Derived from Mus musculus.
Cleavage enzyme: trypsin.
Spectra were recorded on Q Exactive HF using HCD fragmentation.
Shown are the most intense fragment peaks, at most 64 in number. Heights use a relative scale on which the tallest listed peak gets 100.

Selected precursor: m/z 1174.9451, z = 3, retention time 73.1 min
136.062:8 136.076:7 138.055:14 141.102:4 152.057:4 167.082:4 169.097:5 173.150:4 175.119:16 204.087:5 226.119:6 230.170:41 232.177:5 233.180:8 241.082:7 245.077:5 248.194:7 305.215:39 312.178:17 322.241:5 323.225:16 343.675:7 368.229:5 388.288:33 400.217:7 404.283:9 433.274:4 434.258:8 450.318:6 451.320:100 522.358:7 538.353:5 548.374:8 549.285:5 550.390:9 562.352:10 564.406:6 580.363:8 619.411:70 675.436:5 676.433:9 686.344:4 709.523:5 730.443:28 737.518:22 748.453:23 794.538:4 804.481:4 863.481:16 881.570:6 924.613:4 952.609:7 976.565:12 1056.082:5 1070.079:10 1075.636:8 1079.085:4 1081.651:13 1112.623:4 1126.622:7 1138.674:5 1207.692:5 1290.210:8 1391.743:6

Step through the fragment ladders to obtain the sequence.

For precursor m/z 1174.9451 and charge 3+: neutral mass 3521.813 Da.

y series, C-terminal residue first, counted from water plus a proton (19.018):
y1 451.320: +432.302 = K(+304.21)
y2 522.358: +71.038 = A
y3 619.411: +97.053 = P
y4 748.453: +129.042 = E
y5 863.481: +115.028 = D
y6 976.565: +113.084 = L/I
y7 1075.636: +99.071 = V
Gap from the last y ion to MH+: 2447.18 = an open gap

b series from the N-terminal end, starting value H+ (1.007):
b1 737.518: +736.511 = K(+304.21) with the terminal +304.21
b2 794.538: +57.020 = G
b3 881.570: +87.032 = S
b4 952.609: +71.039 = A
b5 1081.651: +129.042 = E
b6 1138.674: +57.023 = G

Between the cleavages of b 1138.674 and y 1075.636, by the precursor mass: 1309.52 = an open gap

These steps get as far as (tmtpro)-K(tmtpro)GSAEG{1309.52}VLDEPAK(tmtpro), leaving the gaps open. Read L as L or I.

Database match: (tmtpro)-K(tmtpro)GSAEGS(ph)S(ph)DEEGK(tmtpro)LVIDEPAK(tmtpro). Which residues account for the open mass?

1309.52 = S(ph)S(ph)DEEGK(tmtpro)L (calculated 1309.516)
The peptide's calculated mass is 3521.805 Da.

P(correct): 99%
Peak labels: [(451.320, "y1"), (619.411, "y3"), (305.215, "intact tag"), (730.443, "y4-H2O"), (748.453, "y4"), (737.518, "b1"), (863.481, "y5"), (1081.651, "b5"), (976.565, "y6"), (1075.636, "y7"), (522.358, "y2"), (952.609, "b4"), (881.570, "b3"), (709.523, "a1"), (169.097, "PA internal"), (1207.692, "b7-H3PO4"), (1138.674, "b6"), (245.077, "DE internal"), (924.613, "a4"), (141.102, "PA-CO internal"), (794.538, "b2")]